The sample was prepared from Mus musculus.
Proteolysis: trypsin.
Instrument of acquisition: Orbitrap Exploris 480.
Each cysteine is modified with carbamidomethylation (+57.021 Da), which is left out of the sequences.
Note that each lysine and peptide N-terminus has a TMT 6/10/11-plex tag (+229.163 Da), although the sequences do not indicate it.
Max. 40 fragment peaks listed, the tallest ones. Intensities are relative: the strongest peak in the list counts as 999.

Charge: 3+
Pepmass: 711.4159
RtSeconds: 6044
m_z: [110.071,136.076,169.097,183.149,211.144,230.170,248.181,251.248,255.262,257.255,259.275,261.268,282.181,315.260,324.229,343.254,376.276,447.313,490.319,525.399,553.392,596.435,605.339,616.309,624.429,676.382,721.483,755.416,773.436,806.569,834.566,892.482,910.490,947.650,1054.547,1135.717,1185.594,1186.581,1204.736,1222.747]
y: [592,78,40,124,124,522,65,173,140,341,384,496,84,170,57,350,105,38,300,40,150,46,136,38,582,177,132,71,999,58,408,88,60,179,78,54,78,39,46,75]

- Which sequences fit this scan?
  - LPIAPLIMGSHPADNK [99%]

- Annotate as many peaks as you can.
  110.071 -> imm(H), 169.097 -> internal-AP, 183.149 -> internal-PI-CO, 211.144 -> internal-PI, 230.170 -> tag ion, 282.181 -> internal-PIA, 315.260 -> a1, 324.229 -> internal-PLI, 343.254 -> b1, 376.276 -> y1, 490.319 -> y2, 525.399 -> a3, 553.392 -> b3, 596.435 -> a4, 624.429 -> b4, 676.382 -> y4, 721.483 -> b5, 773.436 -> y5, 806.569 -> a6, 834.566 -> b6, 892.482 -> y6-H2O, 910.490 -> y6, 947.650 -> b7, 1054.547 -> y8, 1135.717 -> b9, 1185.594 -> y9, 1204.736 -> b10-H2O, 1222.747 -> b10

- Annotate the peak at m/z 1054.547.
  Assignment for m/z 1054.547: y8, i.e. the last 8 residues (GSHPADNK), charge 1+.